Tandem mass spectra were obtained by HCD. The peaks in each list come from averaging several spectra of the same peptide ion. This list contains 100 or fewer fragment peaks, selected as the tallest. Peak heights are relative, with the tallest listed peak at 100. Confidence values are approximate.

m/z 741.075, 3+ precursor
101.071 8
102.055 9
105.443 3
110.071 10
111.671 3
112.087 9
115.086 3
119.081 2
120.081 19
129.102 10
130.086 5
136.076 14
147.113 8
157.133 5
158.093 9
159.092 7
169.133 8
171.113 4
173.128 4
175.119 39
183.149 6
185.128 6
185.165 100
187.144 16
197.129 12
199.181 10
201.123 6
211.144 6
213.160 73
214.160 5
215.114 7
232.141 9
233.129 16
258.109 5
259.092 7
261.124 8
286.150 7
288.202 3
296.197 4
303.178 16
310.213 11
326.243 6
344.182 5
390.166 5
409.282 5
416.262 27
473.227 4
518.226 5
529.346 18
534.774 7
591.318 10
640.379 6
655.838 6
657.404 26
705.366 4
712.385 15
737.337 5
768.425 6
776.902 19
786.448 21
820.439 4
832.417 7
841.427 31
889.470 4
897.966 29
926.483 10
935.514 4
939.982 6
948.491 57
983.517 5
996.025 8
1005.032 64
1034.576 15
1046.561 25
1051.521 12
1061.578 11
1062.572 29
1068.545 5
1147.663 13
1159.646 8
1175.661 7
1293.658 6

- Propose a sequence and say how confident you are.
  {"VLLTLEELELPYEQILAGR and a sodium ion in place of a proton (+21.982 Da), position not fixed by the fragments": 0.99}

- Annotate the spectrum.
  101.07 immonium Q; 102.06 immonium E; 112.09 immonium R-NH3; 136.08 immonium Y; 157.13 int. LA-CO; 158.09 y1-NH3; 175.12 y1; 183.15 int. LP-CO; 185.13 int. LA; 185.17 a2; 211.14 int. LP; 213.16 b2; 214.16 b2 iso1; 215.11 y2-NH3; 232.14 y2; 233.13 int. PY-CO; 258.11 int. EQ; 259.09 int. EE; 261.12 int. PY; 286.15 y3-NH3; 303.18 y3; 326.24 b3; 344.18 int. TLE; 390.17 int. PYE; 409.28 b4-H2O; 416.26 y4; 473.23 int. TLEE; 518.23 int. PYEQ; 529.35 y5; 640.38 y6-NH3; 655.84 y11(2+); 657.40 y6; 712.39 y12(2+); 776.90 y13(2+); 786.45 y7; 832.42 y14-H2O(2+); 841.43 y14(2+); 897.97 y15(2+); 939.98 y16-NH3(2+); 948.49 y16(2+); 996.03 y17-H2O(2+); 1005.03 y17(2+); 1034.58 a9; 1046.56 y9; 1061.58 y18(2+); 1062.57 b9; 1147.66 a10; 1159.65 y10; 1175.66 b10

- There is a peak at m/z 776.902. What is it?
  m/z 776.902 is y13(2+): the last 13 residues (ELELPYEQILAGR), charge 2+.

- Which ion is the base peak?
  The peak at m/z 185.165 is assigned to a2, which represents the first 2 residues (VL), charge 1+, minus CO.

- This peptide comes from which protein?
  Glutathione S-transferase GstB (gstB, P0ACA7), residues 16 to 34.